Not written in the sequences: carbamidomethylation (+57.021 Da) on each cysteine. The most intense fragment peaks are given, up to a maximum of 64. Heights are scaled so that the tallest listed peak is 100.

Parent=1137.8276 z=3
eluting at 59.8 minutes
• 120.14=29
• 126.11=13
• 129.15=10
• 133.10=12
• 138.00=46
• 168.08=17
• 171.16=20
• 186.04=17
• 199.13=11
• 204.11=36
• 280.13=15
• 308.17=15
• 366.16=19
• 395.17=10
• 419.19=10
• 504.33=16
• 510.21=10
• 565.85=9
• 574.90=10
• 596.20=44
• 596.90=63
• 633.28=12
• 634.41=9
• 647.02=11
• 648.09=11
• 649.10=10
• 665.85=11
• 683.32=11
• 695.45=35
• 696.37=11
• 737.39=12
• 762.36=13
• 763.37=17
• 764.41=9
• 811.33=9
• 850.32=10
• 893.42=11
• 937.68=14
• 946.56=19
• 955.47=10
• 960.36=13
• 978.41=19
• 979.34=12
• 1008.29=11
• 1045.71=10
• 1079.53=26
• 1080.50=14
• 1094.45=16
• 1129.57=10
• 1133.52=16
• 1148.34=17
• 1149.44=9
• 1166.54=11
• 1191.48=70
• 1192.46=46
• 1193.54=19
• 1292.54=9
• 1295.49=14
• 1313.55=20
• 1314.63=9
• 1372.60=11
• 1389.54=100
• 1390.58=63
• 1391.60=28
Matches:
* YSFLHDSQTSFCFSDSIPTPSNMEETQQK 99%
Monoisotopic mass: 3410.4707 Da
Error: -2.9 ppm
Bond coverage: 17 of 28
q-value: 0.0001
Measured neutral mass: 3410.461 Da
Identified fragments: F immonium (120.14), y2 2+ (138.00), y4 or y8 2+ (504.33), y10 2+ (596.20), y5 (633.28), y11 2+ (647.02), y12 2+ (695.45), b12 2+ (737.39), y6 (762.36), b6 (763.37), b6 M+1 (764.41), b13 2+ (811.33), b7 (850.32), y7 (893.42), b16-H2O 2+ (946.56), b16 2+ (955.47), b8-H2O (960.36), b8 (978.41), b8 M+1 (979.34), b9 (1079.53), b9 M+1 (1080.50), y9 (1094.45), b10 (1166.54), y10 (1191.48), y10 M+1 (1192.46), y11 (1292.54), b11-H2O (1295.49), b11 (1313.55), b11 M+1 (1314.63), y12-NH3 (1372.60), y12 (1389.54), y12 M+1 (1390.58)

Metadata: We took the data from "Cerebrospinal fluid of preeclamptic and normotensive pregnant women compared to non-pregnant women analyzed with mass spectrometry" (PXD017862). Species of origin: Homo sapiens. Digest: trypsin. Mass spectrometer used: Orbitrap Fusion Lumos. Expect fragment mass errors of up to 0.5 m/z.